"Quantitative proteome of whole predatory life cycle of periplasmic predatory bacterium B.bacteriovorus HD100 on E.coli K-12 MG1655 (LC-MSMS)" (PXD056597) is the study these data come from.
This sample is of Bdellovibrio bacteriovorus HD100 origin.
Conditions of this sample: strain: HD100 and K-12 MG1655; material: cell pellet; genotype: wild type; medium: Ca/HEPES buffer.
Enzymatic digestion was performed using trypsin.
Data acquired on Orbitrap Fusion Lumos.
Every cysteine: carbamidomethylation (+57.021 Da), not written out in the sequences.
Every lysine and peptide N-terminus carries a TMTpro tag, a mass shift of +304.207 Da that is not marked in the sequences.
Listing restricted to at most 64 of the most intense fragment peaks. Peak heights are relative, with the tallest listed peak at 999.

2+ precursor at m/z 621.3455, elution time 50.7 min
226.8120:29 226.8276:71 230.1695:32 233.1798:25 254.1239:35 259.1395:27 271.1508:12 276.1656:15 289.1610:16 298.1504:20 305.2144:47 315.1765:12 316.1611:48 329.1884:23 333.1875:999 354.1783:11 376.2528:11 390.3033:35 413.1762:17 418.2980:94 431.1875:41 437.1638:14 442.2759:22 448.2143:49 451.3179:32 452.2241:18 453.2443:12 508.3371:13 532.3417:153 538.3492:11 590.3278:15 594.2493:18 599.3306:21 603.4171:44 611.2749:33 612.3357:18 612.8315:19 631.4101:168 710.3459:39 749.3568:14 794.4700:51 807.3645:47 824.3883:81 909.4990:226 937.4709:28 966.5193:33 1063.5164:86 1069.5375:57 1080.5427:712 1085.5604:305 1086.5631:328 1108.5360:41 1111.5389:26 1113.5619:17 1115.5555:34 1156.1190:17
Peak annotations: y2-17 (259.1395); y2 (276.1656); tag ion (305.2144); y3-18 (315.1765); y3-17 (316.1611); y3 (333.1875); a1 (390.3033); b1 (418.2980); y4-17 (431.1875); YDGT internal (437.1638); y4 (448.2143); b2 (532.3417); y5-17 (594.2493); a3 (603.4171); y5 (611.2749); p-18(2+) (612.3357); p-17(2+) (612.8315); b3 (631.4101); y6 (710.3459); b4 (794.4700); y7-17 (807.3645); y7 (824.3883); b5 (909.4990); b6 (966.5193)
Match: LNVYDGTR (high)
Modifications: only the fixed ones | Formula: C48[13C]7H89N13[15N]2O17 | Error: +2.3 ppm | Share of listed intensity explained: 52% | Bonds covered: 6 of 7 | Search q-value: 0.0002 | From protein: Cis/trans isomerase (cti, Q6MMH8) | Residues: 95-102 | Organism: Bdellovibrio bacteriovorus | Observed mass: 1240.676 Da | Order taken from the database: T7-R8